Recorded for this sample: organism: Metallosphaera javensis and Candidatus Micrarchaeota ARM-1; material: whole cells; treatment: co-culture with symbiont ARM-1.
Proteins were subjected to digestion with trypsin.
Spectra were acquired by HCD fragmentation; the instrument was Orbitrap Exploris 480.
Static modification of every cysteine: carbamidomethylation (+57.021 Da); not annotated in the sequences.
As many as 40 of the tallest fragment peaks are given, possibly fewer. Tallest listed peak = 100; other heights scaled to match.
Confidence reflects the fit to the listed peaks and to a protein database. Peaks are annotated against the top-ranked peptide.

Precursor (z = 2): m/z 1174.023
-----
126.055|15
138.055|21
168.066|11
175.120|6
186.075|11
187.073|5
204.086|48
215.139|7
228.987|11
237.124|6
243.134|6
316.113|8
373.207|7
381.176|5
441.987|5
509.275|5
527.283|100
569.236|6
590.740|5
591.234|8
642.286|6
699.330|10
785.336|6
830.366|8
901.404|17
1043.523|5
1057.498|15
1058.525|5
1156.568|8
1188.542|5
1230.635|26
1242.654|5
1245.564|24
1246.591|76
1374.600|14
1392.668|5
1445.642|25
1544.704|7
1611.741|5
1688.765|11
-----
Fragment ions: {"y3": 373.207, "y5": 527.283, "y7": 699.330, "y8": 830.366, "y9": 901.404, "y11": 1057.498, "y12": 1188.542, "y13": 1245.564, "y14": 1374.600, "y15": 1445.642, "y16": 1544.704, "y18": 1688.765, "b2": 243.134, "y5-18": 509.275, "b8-18": 785.336, "a2": 215.139, "EG internal": 187.073, "EGE internal": 316.113, "PGPE internal": 381.176}
Proposed peptides:
1. LEGEETGSVAEGMGVAMGDPGPEK - 99%
PTMs: none
Chemical formula: C96H155N25O39S2
Calculated monoisotopic mass: 2346.0355 Da
Matched intensity: 49%
Cleavages seen: 13 of 23
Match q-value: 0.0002
Observed mass: 2346.031 Da